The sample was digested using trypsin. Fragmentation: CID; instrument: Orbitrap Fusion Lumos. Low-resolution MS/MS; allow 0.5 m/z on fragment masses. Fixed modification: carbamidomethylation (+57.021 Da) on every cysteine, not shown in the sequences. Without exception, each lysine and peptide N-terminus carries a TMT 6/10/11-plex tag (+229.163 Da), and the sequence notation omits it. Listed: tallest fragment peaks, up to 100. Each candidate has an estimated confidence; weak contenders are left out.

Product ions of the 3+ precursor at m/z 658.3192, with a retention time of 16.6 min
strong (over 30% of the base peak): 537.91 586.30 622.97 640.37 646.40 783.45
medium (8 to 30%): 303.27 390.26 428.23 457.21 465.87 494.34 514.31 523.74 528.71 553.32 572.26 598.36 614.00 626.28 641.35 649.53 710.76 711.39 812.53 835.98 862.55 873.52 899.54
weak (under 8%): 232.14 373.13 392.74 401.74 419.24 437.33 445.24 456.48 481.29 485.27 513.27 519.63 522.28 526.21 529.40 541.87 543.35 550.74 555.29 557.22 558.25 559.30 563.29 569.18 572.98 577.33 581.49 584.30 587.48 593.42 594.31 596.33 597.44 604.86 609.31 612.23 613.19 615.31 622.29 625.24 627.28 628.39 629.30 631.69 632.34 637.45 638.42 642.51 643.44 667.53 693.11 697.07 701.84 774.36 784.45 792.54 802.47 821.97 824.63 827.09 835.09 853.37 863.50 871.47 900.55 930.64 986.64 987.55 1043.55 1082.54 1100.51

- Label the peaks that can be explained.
  m/z 232.14: y2
m/z 303.27: y3
m/z 390.26: y4
m/z 465.87: b8(2+)
m/z 522.28: y11(2+)
m/z 537.91: b10(2+)
m/z 543.35: b3
m/z 553.32: y5
m/z 572.26: b11-H2O(2+)
m/z 586.30: y13(2+)
m/z 622.97: b12-H2O(2+)
m/z 640.37: y6
m/z 641.35: y6 isotope
m/z 710.76: b14(2+)
m/z 711.39: y7
m/z 783.45: b15-H2O(2+)
m/z 802.47: b6
m/z 812.53: y8
m/z 835.98: b16(2+)
m/z 862.55: b17-H2O(2+)
m/z 873.52: b7
m/z 899.54: y9
m/z 900.55: y9 isotope
m/z 987.55: b9
m/z 1043.55: y11
m/z 1100.51: y12

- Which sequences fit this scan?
  SPETGTAGGSSTASYSAGR
Match probability: 99%

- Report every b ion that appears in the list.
  b3, b6, b7, b8, b9, b10, b14 and b16.

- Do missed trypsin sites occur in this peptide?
  No missed sites.

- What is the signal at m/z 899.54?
  The signal at m/z 899.54 corresponds to y9, namely the last 9 residues (STASYSAGR), charge 1+.